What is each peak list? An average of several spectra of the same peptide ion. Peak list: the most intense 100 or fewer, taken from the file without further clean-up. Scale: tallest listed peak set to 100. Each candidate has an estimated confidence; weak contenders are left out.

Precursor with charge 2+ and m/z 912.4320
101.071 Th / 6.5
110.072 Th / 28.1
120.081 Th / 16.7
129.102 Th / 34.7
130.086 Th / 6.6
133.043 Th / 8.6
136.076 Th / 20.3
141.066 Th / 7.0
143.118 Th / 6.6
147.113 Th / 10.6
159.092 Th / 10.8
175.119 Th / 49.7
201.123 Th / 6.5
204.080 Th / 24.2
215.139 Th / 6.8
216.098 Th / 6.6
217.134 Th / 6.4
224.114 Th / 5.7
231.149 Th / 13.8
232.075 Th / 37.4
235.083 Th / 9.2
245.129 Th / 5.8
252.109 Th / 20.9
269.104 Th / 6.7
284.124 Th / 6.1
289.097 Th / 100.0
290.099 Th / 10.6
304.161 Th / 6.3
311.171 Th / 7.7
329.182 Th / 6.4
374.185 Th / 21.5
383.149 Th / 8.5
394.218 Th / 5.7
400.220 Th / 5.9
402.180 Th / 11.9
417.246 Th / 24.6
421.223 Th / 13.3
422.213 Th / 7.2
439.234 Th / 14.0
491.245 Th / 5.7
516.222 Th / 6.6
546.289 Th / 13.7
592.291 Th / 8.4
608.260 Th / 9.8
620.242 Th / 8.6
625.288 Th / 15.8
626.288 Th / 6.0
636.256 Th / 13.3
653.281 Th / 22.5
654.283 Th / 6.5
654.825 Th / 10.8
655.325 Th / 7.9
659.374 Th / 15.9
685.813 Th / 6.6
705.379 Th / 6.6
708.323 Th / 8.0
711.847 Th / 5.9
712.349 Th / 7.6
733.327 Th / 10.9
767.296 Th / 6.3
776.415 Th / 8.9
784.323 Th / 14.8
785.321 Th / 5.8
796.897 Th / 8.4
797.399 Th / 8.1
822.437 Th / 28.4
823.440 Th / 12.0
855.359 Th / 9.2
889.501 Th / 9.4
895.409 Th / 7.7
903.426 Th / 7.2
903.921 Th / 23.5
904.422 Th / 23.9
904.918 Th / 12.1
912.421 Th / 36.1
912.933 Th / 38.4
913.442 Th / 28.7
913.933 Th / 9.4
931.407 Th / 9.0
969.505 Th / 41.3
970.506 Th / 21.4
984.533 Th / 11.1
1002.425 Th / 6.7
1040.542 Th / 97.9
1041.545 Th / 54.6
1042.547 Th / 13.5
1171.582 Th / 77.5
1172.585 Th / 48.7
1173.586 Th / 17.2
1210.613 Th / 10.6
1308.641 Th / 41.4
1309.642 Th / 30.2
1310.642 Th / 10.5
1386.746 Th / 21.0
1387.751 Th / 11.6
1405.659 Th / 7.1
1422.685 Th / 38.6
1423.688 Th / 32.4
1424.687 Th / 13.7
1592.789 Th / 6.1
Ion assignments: 175.119 = y1 +R, 304.161 = y2 +E, 417.246 = y3 +L, 546.289 = y4 +E, 659.374 = y5 +L, 822.437 = y6 +Y, 969.505 = y7 +F, 1040.542 = y8 +A, 1171.582 = y9 +M, 1308.641 = y10 +H, 654.825 = y10^2+, 1422.685 = y11 +N, 711.847 = y11^2+, 1592.789 = y13 +GI, 796.897 = y13^2+, 232.075 = b2 +C(+57.02)A, 289.097 = b3 +G, 402.180 = b4 +I, 516.222 = b5 +N, 653.281 = b6 +H, 784.323 = b7 +M, 855.359 = b8 +A, 1002.425 = b9 +F, 400.220 = y3-NH3, 1405.659 = y11-NH3, 636.256 = b6-NH3, 767.296 = b7-NH3, 133.043 = a1, 204.080 = a2, 374.185 = a4, 625.288 = a6, 903.426 = p-H2O^2+, 903.921 = p-NH3^2+, 912.421 = p^2+, 224.114 = int. NH-CO, 252.109 = int. NH, 269.104 = int. HM, 383.149 = int. NHM, 422.213 = int. GINH, 110.072 = imm H, 120.081 = imm F, 136.076 = imm Y, 290.099 = b3 isotope, 626.288 = a6 isotope, 654.283 = b6 isotope, 655.325 = y10^2+ isotope, 712.349 = y11^2+ isotope, 785.321 = b7 isotope, 797.399 = y13^2+ isotope, 823.440 = y6 isotope, 904.422 = p-NH3^2+ isotope, 904.918 = p-NH3^2+ 2nd isotope, 912.933 = p^2+ isotope, 913.442 = p^2+ 2nd isotope, 913.933 = p^2+ 3rd isotope, 970.506 = y7 isotope, 1041.545 = y8 isotope, 1042.547 = y8 2nd isotope, 1172.585 = y9 isotope, 1173.586 = y9 2nd isotope, 1309.642 = y10 isotope, 1310.642 = y10 2nd isotope, 1423.688 = y11 isotope, 1424.687 = y11 2nd isotope
First choice: C(+57.02)AGINHMAFYLELER
Assignment confidence: 0.99
Chemical formula: C80H122N22O23S2
Explained intensity: 80%
Cleavages seen: 13 of 14
Stretches of unproven order: C1-A2

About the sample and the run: Taxonomy: Escherichia coli. MS/MS fragmentation: HCD.